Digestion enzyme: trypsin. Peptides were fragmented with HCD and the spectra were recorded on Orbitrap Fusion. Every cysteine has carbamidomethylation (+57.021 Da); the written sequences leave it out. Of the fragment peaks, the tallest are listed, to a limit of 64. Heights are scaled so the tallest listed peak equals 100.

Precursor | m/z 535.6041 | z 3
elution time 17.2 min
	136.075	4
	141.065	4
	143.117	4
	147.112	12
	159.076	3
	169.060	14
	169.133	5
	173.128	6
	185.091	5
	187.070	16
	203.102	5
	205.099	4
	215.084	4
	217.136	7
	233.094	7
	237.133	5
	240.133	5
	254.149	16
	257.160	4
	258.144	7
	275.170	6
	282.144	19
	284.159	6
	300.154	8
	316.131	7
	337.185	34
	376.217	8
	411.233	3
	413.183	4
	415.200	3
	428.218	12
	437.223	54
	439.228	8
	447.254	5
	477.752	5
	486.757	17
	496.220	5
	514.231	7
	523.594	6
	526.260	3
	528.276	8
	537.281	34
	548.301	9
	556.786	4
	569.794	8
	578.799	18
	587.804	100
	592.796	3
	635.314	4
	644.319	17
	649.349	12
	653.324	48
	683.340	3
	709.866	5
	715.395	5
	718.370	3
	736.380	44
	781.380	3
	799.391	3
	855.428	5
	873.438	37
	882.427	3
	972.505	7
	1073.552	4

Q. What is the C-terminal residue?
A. Lysine, written K.

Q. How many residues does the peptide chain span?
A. Residue count: 15.

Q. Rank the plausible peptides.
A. {"EGLMTTVHSTTATQK": 0.99}

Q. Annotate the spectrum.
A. 147.112 y_1, 159.076 a_2, 169.060 b_2-H2O, 185.091 TT-H2O internal, 187.070 b_2, 203.102 TT internal, 205.099 MT-CO internal, 215.084 MT-H2O internal, 233.094 MT internal, 237.133 VH internal, 257.160 y_2-H2O, 258.144 y_2-NH3, 275.170 y_2, 282.144 b_3-H2O, 300.154 b_3, 376.217 y_3, 413.183 b_4-H2O, 428.218 y_8-H2O++, 437.223 y_8++, 439.228 TTVH internal, 447.254 y_4, 477.752 y_9-H2O++, 486.757 y_9++, 514.231 b_5-H2O, 528.276 y_10-H2O++, 537.281 y_10++, 548.301 y_5, 578.799 y_11-H2O++, 587.804 y_11++, 644.319 y_12-H2O++, 649.349 y_6, 653.324 y_12++, 709.866 y_13++, 718.370 y_7-H2O, 736.380 y_7, 855.428 y_8-H2O, 873.438 y_8, 972.505 y_9, 1073.552 y_10

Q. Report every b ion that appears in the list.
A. b2 and b3.

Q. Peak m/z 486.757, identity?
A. The identity of the m/z 486.757 peak is y_9++: the last 9 residues (VHSTTATQK), charge 2+.

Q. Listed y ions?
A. y1, y2, y3, y4, y5, y6, y7, y8, y9, y10, y11, y12 and y13.